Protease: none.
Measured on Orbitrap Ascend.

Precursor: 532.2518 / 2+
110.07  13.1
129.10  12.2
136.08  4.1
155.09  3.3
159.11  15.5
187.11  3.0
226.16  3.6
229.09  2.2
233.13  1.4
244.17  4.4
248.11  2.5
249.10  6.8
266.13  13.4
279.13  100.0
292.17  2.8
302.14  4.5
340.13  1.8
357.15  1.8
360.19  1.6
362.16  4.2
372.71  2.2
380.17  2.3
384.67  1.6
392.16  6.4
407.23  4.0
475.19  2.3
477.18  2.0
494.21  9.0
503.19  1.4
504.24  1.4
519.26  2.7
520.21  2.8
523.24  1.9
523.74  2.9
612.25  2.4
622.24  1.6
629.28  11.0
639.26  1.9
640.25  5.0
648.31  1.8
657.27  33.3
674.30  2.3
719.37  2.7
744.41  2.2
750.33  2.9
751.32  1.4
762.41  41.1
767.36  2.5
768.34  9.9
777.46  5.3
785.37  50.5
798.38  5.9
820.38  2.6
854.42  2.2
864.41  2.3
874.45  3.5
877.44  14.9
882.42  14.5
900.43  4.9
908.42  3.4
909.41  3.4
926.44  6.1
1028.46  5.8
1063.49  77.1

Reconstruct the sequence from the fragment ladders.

Taking the precursor at m/z 532.2518 with its charge of 2+, we get a neutral mass of 1062.489 Da.

y ladder (C-terminus first), start = water + proton (19.018):
y2 279.13: +260.11 = a gap consistent with L/I + M(+15.99), or P + Y
y3 407.23: +128.10 = K
y ion 798.38: +391.15 = an unread stretch
y ion 926.44: +128.06 = Q
Interval from the last y ion to the full peptide (MH+): 137.06 = H

Reading the b ions from the N-terminus, with a proton (1.007) as the start:
b2 266.13: +265.12 = a gap consistent with H + Q
b3 380.17: +114.04 = N
b4 494.21: +114.04 = N
b5 657.27: +163.06 = Y
b6 785.37: +128.10 = K
b7 882.42: +97.05 = P
From the last b ion to the whole peptide (MH+, less water): 163.07 = Y

The peptide HQNNYKPY is the match, with a theoretical mass of 1062.488 Da.

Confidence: 99%
Annotation:
- imm(H), 110.07
- imm(Y), 136.08
- KP internal, 226.16
- NN internal, 229.09
- b2-H2O, 248.11
- b2-NH3, 249.10
- b2, 266.13
- y2, 279.13
- YK internal, 292.17
- QNN internal, 357.15
- b3-H2O, 362.16
- b3, 380.17
- b6-NH3^2, 384.67
- NNY internal, 392.16
- y3, 407.23
- b4-NH3, 477.18
- b4, 494.21
- QNNY internal, 520.21
- p-H2O^2, 523.24
- p-NH3^2, 523.74
- a5, 629.28
- b5-H2O, 639.26
- b5-NH3, 640.25
- b5, 657.27
- b6-H2O, 767.36
- b6-NH3, 768.34
- b6, 785.37
- y6, 798.38
- a7, 854.42
- b7-H2O, 864.41
- b7, 882.42
- y7-NH3, 909.41
- y7, 926.44